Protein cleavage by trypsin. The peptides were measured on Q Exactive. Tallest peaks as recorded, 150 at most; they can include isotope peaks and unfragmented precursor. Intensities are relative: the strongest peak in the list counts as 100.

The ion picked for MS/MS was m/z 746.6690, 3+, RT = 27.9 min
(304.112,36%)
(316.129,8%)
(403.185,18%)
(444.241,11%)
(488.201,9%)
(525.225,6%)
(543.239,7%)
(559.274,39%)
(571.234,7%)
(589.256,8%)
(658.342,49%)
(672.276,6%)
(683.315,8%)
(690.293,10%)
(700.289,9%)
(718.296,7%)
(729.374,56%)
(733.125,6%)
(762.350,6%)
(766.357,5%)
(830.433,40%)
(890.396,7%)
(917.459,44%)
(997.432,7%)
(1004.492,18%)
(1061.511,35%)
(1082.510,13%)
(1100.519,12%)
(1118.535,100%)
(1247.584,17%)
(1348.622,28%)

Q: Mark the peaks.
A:
b3: 304.112
b4: 403.185
y4: 444.241
b6-H2O: 543.239
y5: 559.274
y6: 658.342
b7-H2O: 672.276
b7: 690.293
y7: 729.374
y16-NH3++: 766.357
y8: 830.433
y9: 917.459
y10: 1004.492
y11: 1061.511
y12-H2O: 1100.519
y12: 1118.535
y13: 1247.584
y14: 1348.622

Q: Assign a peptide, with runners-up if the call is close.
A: SSEVSAEAETEGGSSTAVDEAPK (prob. 0.99)

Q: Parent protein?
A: NAD(P)H-quinone oxidoreductase subunit U, chloroplastic (ndhU, Q84VQ4), residues 49 to 71; it is shared, with other genes numbering 2.

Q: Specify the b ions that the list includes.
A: b3, b4 and b7.

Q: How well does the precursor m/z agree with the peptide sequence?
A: Error +1.5 ppm vs. calculated m/z 746.6679.